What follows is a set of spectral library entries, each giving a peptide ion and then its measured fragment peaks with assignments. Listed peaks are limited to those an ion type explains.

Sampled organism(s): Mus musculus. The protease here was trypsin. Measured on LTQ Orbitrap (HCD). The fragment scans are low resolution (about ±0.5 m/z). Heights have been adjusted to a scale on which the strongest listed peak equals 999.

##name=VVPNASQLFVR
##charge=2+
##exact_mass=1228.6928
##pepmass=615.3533
Product m/z	Relative	Annotation
120.15	87	imm. F
171.13	255	a2
175.08	117	y1
199.15	223	b2
421.36	90	y3
516.39	999	y4-H2O or y9^2
534.32	100	y4
749.45	167	y6
820.53	303	y7
934.53	166	y8
935.57	107	y8 iso1
1031.59	426	y9
1032.53	188	y9 iso1
How sure: 99%